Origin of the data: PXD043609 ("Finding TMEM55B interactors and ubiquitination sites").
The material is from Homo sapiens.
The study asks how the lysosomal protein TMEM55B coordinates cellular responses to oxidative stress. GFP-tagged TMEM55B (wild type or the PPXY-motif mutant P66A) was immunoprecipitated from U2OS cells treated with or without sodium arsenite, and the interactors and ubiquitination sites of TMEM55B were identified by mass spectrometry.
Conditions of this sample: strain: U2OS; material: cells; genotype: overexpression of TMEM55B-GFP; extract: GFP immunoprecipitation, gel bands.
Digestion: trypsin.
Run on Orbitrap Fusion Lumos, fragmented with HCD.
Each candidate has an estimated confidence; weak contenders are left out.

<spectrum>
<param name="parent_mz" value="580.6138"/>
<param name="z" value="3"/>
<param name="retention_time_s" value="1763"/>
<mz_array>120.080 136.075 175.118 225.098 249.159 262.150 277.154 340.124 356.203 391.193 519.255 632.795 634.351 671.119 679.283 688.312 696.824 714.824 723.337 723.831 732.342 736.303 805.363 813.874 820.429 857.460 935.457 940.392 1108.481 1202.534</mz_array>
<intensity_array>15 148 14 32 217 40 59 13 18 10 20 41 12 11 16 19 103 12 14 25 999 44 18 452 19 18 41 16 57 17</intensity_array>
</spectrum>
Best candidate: LYAQRPAGFGC(+57.02)QESR (prob. 0.99)
Mods: carbamidomethylation on C11 | Molecular formula: C74H114N24O23S | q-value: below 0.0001 | Taxon: Homo sapiens | Observed mass: 1738.820 Da | Residues whose order the peaks leave open: P6-A7
Explained peaks:
y13 2+: 732.342
y14 2+: 813.874
a2: 249.159
imm(Y): 136.075
y12 2+: 696.824
b2: 277.154
y10: 1108.481
y6: 736.303
y11 2+: 632.795
y2: 262.150
y13-NH3 2+: 723.831
y4: 519.255
y12-NH3 2+: 688.312
y14-NH3 2+: 805.363
b6-H2O 2+: 356.203
b8: 857.460
y5: 679.283
y8: 940.392
imm(F): 120.080
y13-H2O 2+: 723.337
y1: 175.118
y3: 391.193